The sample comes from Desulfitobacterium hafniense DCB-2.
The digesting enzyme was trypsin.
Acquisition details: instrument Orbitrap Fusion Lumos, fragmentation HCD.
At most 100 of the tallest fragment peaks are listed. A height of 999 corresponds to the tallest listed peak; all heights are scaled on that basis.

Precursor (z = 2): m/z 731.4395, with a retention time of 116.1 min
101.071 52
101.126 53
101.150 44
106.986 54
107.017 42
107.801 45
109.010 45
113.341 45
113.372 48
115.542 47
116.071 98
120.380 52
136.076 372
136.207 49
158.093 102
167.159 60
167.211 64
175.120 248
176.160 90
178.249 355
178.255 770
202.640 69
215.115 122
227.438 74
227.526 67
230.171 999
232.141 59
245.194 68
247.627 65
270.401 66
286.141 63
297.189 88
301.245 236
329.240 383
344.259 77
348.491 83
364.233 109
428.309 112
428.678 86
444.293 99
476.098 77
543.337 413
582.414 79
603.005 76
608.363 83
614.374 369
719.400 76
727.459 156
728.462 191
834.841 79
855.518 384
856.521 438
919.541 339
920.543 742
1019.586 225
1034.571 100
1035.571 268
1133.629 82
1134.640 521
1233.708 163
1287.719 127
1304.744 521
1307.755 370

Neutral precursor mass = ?
Taking the proton mass 1.00728 off the m/z and then multiplying by 2 gives 1460.864 Da.

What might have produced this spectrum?
[TMT6plex]-VVDALQYLVGR - 99%

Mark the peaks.
mz,ion
230.171,cleaved tag
543.337,b3
855.518,b6
329.240,b1
136.076,immonium Y
614.374,b4
919.541,y8
175.120,y1
301.245,a1
727.459,b5
215.115,y2-17
428.309,b2
158.093,y1-17
1034.571,y9
444.293,y4
1133.629,y10
286.141,internal VDA
232.141,y2
101.071,immonium Q

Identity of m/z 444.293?
m/z 444.293 = y4; the last 4 residues (LVGR), charge 1+.